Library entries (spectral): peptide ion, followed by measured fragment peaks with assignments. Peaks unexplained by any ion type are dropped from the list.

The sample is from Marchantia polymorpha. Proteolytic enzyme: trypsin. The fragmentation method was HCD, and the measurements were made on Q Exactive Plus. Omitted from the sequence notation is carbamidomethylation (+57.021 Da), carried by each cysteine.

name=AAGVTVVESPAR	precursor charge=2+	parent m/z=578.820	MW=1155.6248
mass|I (%)|ion
115.087|9|a2
129.102|23|int GV-CO
143.081|13|b2
157.097|3|int GV
173.128|5|int VT-CO
175.119|4|y1
183.113|2|int VT-H2O
200.102|39|b3
201.123|7|int VT
228.134|3|int AGV
240.134|6|int GVT-H2O
256.129|3|int SPA
258.144|7|int GVT
271.176|37|a4
299.171|11|b4
326.182|3|y3-NH3
329.182|3|int AGVT
343.208|5|y3
357.212|2|int GVTV
372.224|3|a5
382.207|14|b5-H2O
400.217|7|b5
413.209|2|y4-NH3
430.240|20|y4
470.266|2|y9-H2O++
481.275|9|b6-H2O
559.282|26|y5
569.812|4|p-H2O++
658.350|60|y6
757.418|33|y7
814.434|2|b9
858.465|100|y8
1014.551|13|y10
P(correct): 0.99

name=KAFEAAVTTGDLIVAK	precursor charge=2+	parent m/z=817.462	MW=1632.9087
mass|I (%)|ion
101.108|7|a1
102.055|11|imm. E
120.081|14|imm. F
129.102|100|y1-H2O
130.086|17|y1-NH3
147.113|35|y1
182.128|6|b2-H2O
183.114|6|b2-NH3
200.138|27|b2
201.123|8|y2-NH3
218.150|62|y2
249.123|6|int FE-CO
277.120|12|int FE
317.217|48|y3
329.197|8|b3-H2O
347.206|19|b3
348.156|14|int AFE
419.193|10|int AFEA
430.303|14|y4
458.241|10|b4-H2O
476.253|14|b4
529.274|10|b5-H2O
543.388|21|y5
546.274|15|b11++
547.284|24|b5
602.813|25|b12++
618.323|32|b6
659.357|12|b13++
689.400|9|a7
700.381|13|b14-NH3++
715.436|10|y7
717.390|47|b7
753.412|8|y15++
808.455|13|p-H2O++
917.529|74|y9
919.481|7|b9
1016.596|40|y10
1087.632|43|y11
1091.536|36|b11
1158.676|48|y12
1204.621|48|b12
1287.708|20|y13
1317.711|34|b13
1416.763|18|b14
1434.793|22|y14
1487.789|7|b15
1505.825|18|y15
P(correct): 0.99

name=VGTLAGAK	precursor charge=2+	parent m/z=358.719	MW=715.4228
mass|I (%)|ion
129.102|49|a2
130.086|14|y1-NH3
147.112|26|y1
157.097|20|b2
218.150|6|y2
240.134|5|b3-H2O
242.148|6|int LAG
257.160|3|y3-H2O
258.145|10|b3
275.170|26|y3
300.180|20|y7-H2O++
346.207|36|y4
349.712|41|p-H2O++
459.291|17|y5
560.339|23|y6
599.352|31|y7-H2O
617.357|100|y7
P(correct): 0.99

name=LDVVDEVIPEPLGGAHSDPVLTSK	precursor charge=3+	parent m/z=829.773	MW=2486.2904
mass|I (%)|ion
147.112|4|y1
199.107|8|int PE-CO
201.122|5|a2
215.102|6|int DV
227.102|18|int PE
229.118|26|b2
234.145|8|y2
245.076|12|int DE
300.191|4|a3
314.171|8|int DVV
328.185|39|b3
335.191|12|y3
344.144|34|int VDE
399.259|5|a4
427.254|5|b4
443.213|13|int VVDE
448.276|5|y4
457.228|9|int DEVI
542.278|8|b5
584.799|4|y12++
644.397|21|y6
653.312|4|b6-H2O
671.323|11|b6
680.860|4|y14-H2O++
689.867|66|y14++
745.379|5|y15-H2O++
754.382|4|y15++
770.390|8|b7
793.907|6|y16-H2O++
802.915|100|y16++
846.456|4|y8
859.457|36|y17++
908.991|3|y18++
909.491|4|y18++ iso1
983.511|6|y9
1031.026|8|y20++
1168.588|8|y12
1378.730|11|y14
1604.824|18|y16
P(correct): 0.99